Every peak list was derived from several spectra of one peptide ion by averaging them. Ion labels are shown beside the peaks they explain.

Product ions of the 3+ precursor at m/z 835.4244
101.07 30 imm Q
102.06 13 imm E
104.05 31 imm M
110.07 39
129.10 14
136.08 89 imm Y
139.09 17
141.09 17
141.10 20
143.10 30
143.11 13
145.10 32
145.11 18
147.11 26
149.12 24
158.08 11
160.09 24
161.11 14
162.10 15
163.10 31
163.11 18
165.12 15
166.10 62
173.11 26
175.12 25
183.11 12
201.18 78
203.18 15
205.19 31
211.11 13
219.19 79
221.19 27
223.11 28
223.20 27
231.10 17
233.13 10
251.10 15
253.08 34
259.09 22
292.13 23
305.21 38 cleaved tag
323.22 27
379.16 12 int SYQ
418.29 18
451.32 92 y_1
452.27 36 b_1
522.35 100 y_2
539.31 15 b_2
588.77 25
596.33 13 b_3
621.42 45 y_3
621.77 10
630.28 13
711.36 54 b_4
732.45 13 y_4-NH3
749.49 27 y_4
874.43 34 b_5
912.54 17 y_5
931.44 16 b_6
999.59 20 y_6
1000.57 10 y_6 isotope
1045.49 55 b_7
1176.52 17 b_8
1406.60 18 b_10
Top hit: [iTRAQ8plex]-FSGN[Deamidated]YGNMTEVSYQVAK[iTRAQ8plex] (prob. 99%)
Chemical formula: C97[13C]14H170N26[15N]2O35S | Calculated mass: 2503.2514 Da | Share of listed intensity explained: 44% | Protein: Protein YdgH (ydgH, P76177) | Stretches of unproven order: T9-E10

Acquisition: The specimen is from Escherichia coli. Fragmentation by HCD.